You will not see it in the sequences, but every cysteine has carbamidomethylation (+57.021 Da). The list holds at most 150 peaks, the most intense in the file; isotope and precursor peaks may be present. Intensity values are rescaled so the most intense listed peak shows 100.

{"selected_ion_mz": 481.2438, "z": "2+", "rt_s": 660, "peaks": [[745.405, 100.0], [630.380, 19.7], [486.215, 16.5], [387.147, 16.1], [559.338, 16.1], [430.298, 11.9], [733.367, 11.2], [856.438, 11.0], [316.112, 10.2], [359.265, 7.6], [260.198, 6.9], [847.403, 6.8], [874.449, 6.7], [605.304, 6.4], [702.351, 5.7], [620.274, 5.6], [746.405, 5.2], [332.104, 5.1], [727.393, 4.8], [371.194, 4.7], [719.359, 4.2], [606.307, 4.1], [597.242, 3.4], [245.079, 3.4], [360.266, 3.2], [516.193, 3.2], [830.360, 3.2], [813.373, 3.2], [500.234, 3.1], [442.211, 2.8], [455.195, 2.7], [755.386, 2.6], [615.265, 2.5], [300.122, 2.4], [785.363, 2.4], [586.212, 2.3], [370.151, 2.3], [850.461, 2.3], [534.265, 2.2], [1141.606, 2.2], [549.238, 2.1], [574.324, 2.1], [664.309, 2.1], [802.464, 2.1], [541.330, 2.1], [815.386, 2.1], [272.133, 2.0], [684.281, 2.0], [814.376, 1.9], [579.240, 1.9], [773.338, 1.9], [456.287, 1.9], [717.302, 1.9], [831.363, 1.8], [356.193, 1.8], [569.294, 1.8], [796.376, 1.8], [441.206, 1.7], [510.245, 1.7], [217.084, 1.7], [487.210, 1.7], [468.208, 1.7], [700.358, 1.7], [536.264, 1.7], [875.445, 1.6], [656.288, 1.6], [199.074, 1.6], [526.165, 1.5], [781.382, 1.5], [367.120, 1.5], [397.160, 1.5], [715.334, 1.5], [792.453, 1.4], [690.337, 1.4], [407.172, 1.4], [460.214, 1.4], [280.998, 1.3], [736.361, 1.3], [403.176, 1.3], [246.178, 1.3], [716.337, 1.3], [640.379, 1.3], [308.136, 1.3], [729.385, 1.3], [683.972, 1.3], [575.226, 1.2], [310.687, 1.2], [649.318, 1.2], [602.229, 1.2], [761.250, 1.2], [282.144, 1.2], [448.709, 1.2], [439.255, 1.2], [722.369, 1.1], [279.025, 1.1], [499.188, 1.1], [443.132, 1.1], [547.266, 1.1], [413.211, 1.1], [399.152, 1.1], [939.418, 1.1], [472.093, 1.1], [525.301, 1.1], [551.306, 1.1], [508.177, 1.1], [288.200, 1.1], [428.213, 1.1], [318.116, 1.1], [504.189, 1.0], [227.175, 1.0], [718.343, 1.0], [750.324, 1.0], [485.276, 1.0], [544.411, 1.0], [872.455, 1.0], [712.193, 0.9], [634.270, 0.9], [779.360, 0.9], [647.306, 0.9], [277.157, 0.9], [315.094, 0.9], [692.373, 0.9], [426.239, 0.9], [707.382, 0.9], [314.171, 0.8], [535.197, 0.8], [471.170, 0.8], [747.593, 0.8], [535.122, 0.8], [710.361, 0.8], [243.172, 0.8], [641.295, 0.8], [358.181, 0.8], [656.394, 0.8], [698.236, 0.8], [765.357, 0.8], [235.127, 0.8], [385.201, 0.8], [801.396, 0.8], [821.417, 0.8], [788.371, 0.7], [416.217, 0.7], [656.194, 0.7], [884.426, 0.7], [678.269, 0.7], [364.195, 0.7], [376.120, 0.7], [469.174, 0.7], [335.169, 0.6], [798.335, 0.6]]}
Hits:
* SEDAEAVLK (confidence 99%)
PTMs: none; Molecular formula: C40H68N10O17; Theoretical neutral mass: 960.4764 Da; Intensity explained: 51%; Cleavages seen: 8 of 8; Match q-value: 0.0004; Residues the ladder does not order: none
Labelled peaks: 745.405 y(7), 630.380 y(6), 387.147 internal DAEA, 559.338 y(5), 430.298 y(4), 856.438 y(8)-H2O, 316.112 internal EDA, 359.265 y(3), 260.198 y(2), 874.449 y(8), 746.405 y(7)+i, 332.104 b(3), 727.393 y(7)-H2O, 371.194 internal AEAV, 360.266 y(3)+i, 541.330 y(5)-H2O, 815.386 b(8), 684.281 b(7)-H2O, 217.084 b(2), 875.445 y(8)+i, 199.074 b(2)-H2O, 243.172 y(2)-NH3, 364.195 y(7)-H2O²⁺

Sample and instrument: Digestion was done with trypsin. Mass spectrometer: timsTOF Pro.